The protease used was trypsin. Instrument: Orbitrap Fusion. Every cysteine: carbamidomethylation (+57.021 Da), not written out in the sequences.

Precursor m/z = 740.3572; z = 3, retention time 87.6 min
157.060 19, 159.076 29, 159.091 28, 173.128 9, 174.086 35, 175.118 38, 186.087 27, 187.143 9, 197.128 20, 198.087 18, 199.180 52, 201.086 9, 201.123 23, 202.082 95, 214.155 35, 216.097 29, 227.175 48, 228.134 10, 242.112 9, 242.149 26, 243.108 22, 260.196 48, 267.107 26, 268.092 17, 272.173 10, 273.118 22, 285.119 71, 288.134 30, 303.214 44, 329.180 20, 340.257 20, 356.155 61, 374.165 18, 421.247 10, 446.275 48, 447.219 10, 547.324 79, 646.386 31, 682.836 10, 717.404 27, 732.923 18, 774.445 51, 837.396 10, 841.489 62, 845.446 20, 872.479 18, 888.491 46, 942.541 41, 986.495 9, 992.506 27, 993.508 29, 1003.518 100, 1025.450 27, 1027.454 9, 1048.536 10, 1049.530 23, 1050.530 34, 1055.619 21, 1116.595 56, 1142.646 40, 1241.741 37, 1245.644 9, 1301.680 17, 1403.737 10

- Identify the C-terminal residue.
  Lysine, i.e. K.

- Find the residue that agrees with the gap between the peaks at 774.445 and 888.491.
  With a residue mass of 114.043, asparagine (N) matches the gap of 114.046.

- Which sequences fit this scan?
  #1 NSTASGGAGNTGQLDNGAVTWIK - high

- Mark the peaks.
  159.076: internal-AS
159.091: W immonium
173.128: internal-VT-CO
174.086: a2
186.087: internal-GQ
198.087: internal-NT-H2O
201.123: internal-VT
202.082: b2
214.155: internal-QL-CO
216.097: internal-NT
228.134: internal-GAV
242.149: internal-QL
243.108: internal-AGN
260.196: y2
273.118: internal-GNT
285.119: b3-H2O
288.134: internal-TW
329.180: internal-GAVT
356.155: b4-H2O
374.165: b4
446.275: y3
547.324: y4
646.386: y5
774.445: y7
888.491: y8
986.495: y9-NH3
1003.518: y9
1116.595: y10
1301.680: y12

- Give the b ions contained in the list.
  b2 and b4.